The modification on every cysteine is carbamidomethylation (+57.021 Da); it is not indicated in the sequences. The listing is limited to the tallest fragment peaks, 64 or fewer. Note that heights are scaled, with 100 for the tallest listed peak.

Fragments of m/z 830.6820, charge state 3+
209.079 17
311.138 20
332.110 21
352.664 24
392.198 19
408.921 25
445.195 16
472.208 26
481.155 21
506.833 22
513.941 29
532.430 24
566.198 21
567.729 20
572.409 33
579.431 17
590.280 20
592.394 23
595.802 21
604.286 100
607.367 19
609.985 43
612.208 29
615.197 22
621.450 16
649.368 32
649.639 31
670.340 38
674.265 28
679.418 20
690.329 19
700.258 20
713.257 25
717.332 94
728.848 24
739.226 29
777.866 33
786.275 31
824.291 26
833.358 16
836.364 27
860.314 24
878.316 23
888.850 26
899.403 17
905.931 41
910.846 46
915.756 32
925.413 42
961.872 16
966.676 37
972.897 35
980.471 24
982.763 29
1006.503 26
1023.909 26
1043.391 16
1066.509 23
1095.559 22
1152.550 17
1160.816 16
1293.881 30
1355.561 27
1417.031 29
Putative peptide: SDEINDEGTNSMMSDFIAEQEK
Match confidence: 0.90
Next best: none
Molecular formula: C100H156N26O44S2
Intensity explained: 7%
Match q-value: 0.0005
Measured neutral mass: 2489.024 Da
Stretches of unproven order: S1-E3, N5-D6, E7-M13, S14-K22
Fragment matches:
209.079 17 ?
311.138 20 ?
332.110 21 b3
352.664 24 ?
392.198 19 ?
408.921 25 ?
445.195 16 b4
472.208 26 ?
481.155 21 ?
506.833 22 ?
513.941 29 ?
532.430 24 ?
566.198 21 ?
567.729 20 ?
572.409 33 ?
579.431 17 ?
590.280 20 ?
592.394 23 ?
595.802 21 ?
604.286 100 ?
607.367 19 ?
609.985 43 ?
612.208 29 ?
615.197 22 ?
621.450 16 ?
649.368 32 ?
649.639 31 ?
670.340 38 ?
674.265 28 b6
679.418 20 ?
690.329 19 ?
700.258 20 ?
713.257 25 ?
717.332 94 ?
728.848 24 ?
739.226 29 ?
777.866 33 ?
786.275 31 b7-NH3
824.291 26 ?
833.358 16 ?
836.364 27 ?
860.314 24 ?
878.316 23 ?
888.850 26 ?
899.403 17 ?
905.931 41 ?
910.846 46 ?
915.756 32 ?
925.413 42 ?
961.872 16 ?
966.676 37 ?
972.897 35 ?
980.471 24 ?
982.763 29 ?
1006.503 26 ?
1023.909 26 ?
1043.391 16 ?
1066.509 23 y9
1095.559 22 ?
1152.550 17 ?
1160.816 16 ?
1293.881 30 ?
1355.561 27 ?
1417.031 29 ?

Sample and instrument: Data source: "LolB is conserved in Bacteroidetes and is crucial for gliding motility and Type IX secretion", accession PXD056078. Source organism: Flavobacterium johnsoniae. The protease here was trypsin. Spectra from timsTOF Pro.